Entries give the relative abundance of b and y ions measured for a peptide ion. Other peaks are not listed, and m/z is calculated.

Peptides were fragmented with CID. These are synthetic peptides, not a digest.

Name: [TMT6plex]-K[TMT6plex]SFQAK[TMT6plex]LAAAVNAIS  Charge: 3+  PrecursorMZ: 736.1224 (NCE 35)
689.445|10.0 (b6++)
781.505|20.0 (b8++)
817.024|25.0 (b9++)
852.542|30.0 (b10++)
902.077|40.0 (b11++)
959.098|30.0 (b12++)
994.617|100.0 (b13++)

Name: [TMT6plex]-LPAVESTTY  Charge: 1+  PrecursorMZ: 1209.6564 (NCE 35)
343.254|12.0 (b1)
440.307|5.0 (b2)
511.344|28.0 (b3)
600.251|3.0 (y5)
610.413|50.0 (b4)
699.320|2.0 (y6)
739.455|87.0 (b5)
770.357|3.0 (y7)
826.487|50.0 (b6)
867.409|100.0 (y8)
927.535|61.0 (b7)
1028.583|87.0 (b8)

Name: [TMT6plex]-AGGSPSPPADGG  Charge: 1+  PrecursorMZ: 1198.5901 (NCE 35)
415.250|2.0 (b3)
502.282|8.0 (b4)
513.230|14.0 (y6)
686.367|21.0 (b6)
697.315|4.0 (y8)
784.347|1.0 (y9)
898.390|3.0 (y11)
951.510|7.0 (b9)
1066.537|100.0 (b10)
1123.558|4.0 (b11)